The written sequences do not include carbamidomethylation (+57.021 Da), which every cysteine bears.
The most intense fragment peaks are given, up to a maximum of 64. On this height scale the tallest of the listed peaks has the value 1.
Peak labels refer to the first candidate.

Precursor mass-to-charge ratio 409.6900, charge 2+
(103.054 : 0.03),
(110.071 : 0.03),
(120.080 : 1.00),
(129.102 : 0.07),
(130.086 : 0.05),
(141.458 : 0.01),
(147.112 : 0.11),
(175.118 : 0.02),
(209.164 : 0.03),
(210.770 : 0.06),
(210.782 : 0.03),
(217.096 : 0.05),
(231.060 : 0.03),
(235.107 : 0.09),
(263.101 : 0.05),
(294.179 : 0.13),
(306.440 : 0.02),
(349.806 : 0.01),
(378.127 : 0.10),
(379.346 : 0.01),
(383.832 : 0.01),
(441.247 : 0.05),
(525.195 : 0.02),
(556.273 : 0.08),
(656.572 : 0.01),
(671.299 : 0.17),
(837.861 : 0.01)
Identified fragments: 263.101 is y(2) +M[Oxidation]P, 378.127 is y(3) +D, 441.247 is b(4), 556.273 is b(5) +D
Candidate sequences:
* LVNNDM[Oxidation]P (fairly high, 85%)
* anything else (very low, 15%)
Modifications: oxidation on M6
Formula: C33H55N9O13S
Precursor mass error: +1.8 ppm
Matched intensity: 12%
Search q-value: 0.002
Neutral mass: 817.365 Da

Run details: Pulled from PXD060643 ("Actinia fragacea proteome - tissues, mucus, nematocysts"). The analysed material came from Actinia fragacea. Conditions of this sample: extract: SDT buffer protein extract, trypsin digest. Digestion of the proteins employed trypsin. The measurements were made on Q Exactive HF.